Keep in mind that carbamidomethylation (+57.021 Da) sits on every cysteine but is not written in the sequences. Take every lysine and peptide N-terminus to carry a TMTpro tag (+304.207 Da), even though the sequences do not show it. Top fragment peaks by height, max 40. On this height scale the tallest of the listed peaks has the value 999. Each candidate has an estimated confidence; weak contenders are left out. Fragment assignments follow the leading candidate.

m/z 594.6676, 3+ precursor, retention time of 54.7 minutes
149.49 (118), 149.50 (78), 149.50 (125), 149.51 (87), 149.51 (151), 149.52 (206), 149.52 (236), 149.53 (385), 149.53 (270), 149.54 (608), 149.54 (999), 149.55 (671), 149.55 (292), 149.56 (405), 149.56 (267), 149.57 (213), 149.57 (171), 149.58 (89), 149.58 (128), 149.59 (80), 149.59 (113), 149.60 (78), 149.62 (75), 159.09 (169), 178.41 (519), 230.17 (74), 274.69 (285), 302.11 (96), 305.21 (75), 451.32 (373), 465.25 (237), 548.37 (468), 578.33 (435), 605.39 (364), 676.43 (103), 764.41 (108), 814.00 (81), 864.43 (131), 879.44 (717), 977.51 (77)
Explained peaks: 451.32 y1, 548.37 y2, 274.69 y2(2+), 605.39 y3, 676.43 y4, 465.25 b1, 578.33 b2, 764.41 b3, 879.44 b4, 159.09 imm W, 305.21 tag ion
Plausible peptides: {"CLWDINAGPK": "very high"}
Mods: only the fixed ones | Chemical formula: C68[13C]14H130N16[15N]4O21S | Calculated mass: 1780.9791 Da | Mass error: +1.0 ppm | Source protein: Histone-binding protein RBBP7 (RBBP7, Q16576) | Location: 202-211 | Species: Homo sapiens | Measured neutral mass: 1780.981 Da | Stretches of unproven order: I5-N6

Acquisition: In terms of species, the sample is from Homo sapiens. Recorded for this sample: strain: HCT116; material: cell lysate; extract: soluble fraction after 48-58 °C heat gradient; multiplexed treatments: water control, O-acetyl-ADP-ribose, ADP-ribose, nicotinamide, NAD, AMP (1 mM each). Digested with trypsin. Instrument: Orbitrap Fusion Lumos (fragmentation by HCD).